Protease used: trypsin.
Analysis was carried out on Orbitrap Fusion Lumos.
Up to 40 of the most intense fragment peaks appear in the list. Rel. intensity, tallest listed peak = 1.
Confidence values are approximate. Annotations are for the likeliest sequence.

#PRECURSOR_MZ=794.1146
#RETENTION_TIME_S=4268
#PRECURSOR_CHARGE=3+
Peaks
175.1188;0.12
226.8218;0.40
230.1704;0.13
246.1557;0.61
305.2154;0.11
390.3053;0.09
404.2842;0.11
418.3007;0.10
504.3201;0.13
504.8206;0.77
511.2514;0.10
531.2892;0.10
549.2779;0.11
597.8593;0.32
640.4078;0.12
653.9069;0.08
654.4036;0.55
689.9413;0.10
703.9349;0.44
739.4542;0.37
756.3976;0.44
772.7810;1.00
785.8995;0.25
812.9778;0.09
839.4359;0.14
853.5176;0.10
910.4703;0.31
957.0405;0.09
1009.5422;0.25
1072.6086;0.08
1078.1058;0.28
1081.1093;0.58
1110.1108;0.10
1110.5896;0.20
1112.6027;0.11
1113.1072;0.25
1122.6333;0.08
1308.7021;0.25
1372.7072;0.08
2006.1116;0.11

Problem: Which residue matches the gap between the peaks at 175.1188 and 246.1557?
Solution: It works out to 71.0369, which fits alanine (A) (residue mass 71.0371).

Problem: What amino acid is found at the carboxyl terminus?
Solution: Arginine, written R.

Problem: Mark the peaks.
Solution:
- y1, 175.1188
- y2, 246.1557
- whole tag, 305.2154
- b1, 404.2842
- b4^2, 504.8206
- int(PQGLD), 511.2514
- y5, 531.2892
- b5^2, 597.8593
- b6^2, 654.4036
- b7^2, 703.9349
- b8^2, 739.4542
- y7, 756.3976
- parent-CH4SO^3, 772.7810
- b9^2, 812.9778
- y8-CH4SO, 839.4359
- y9-CH4SO, 910.4703
- y10-CH4SO, 1009.5422
- y11-CH4SO, 1122.6333
- y12-CH4SO, 1308.7021
- y12, 1372.7072

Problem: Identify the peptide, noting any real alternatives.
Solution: [+304.2071]-VK[+304.2071]GDWLVAM[+15.9949]PQGLDAR - secure

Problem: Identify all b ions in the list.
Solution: b1, b4, b5, b6, b7, b8 and b9.

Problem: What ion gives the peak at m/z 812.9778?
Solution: m/z 812.9778 = b9^2; the first 9 residues (VKGDWLVAM), charge 2+.